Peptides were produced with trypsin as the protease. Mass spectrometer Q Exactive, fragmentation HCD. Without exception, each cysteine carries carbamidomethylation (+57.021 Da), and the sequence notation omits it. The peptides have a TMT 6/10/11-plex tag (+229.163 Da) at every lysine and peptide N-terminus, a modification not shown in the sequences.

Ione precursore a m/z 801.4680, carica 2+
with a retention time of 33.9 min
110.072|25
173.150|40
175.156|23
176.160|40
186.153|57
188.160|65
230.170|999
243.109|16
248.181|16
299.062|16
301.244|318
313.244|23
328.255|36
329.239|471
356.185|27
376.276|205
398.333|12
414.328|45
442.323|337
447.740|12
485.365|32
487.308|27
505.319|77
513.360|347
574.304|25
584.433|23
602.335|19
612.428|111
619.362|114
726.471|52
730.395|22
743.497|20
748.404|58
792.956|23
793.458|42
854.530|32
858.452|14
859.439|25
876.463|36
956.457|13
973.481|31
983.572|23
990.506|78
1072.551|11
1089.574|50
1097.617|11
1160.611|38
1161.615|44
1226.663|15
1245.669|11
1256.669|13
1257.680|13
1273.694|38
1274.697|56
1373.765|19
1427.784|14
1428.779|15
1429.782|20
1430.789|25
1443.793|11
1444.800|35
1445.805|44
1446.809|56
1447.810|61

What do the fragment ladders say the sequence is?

At charge 2+, a precursor m/z of 801.4680 gives a neutral mass of 1600.921 Da.

The y ions, taken from the C-terminus, build up from water plus a proton (19.018):
y1 376.276: +357.258 = K(+229.16)
y2 505.319: +129.043 = E
y3 619.362: +114.043 = N
y4 748.404: +129.042 = E
y5 876.463: +128.059 = Q
y6 990.506: +114.043 = N
y7 1089.574: +99.068 = V
y8 1160.611: +71.037 = A
y9 1273.694: +113.083 = L/I
Subtract the last y ion from the whole peptide (MH+): 328.23 = V with the terminal +229.16

b series, read from the N-terminus, starting from a proton (1.007):
b1 329.239: +328.232 = V with the terminal +229.16
b2 442.323: +113.084 = L/I
b3 513.360: +71.037 = A
b4 612.428: +99.068 = V
b5 726.471: +114.043 = N
b6 854.530: +128.059 = Q
b7 983.572: +129.042 = E
b8 1097.617: +114.045 = N
b9 1226.663: +129.046 = E
From: last b ion; to: whole peptide (MH+ - H2O); difference: 357.26 = K(+229.16)

Answer: the peptide is VLAVNQENEK, with calculated mass 1600.919 Da. The ladders do not distinguish L from I.

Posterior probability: 0.99
Fragment annotation: {"y1": 376.276, "y2": 505.319, "y3": 619.362, "y4": 748.404, "y5": 876.463, "y6": 990.506, "y7": 1089.574, "y8": 1160.611, "y9": 1273.694, "b1": 329.239, "b2": 442.323, "b3": 513.360, "b4": 612.428, "b5": 726.471, "b6": 854.530, "b7": 983.572, "b8": 1097.617, "b9": 1226.663, "y2-H2O": 487.308, "y3-NH3": 602.335, "y4-H2O": 730.395, "y5-H2O": 858.452, "y5-NH3": 859.439, "y6-NH3": 973.481, "y7-NH3": 1072.551, "y9-NH3": 1256.669, "a1": 301.244, "a2": 414.328, "a3": 485.365, "a4": 584.433, "p-NH3^2": 792.956, "int NQ": 243.109, "intact tag": 230.170, "p-NH3^2 13C": 793.458, "y8 13C": 1161.615, "y9-NH3 13C": 1257.680, "y9 13C": 1274.697}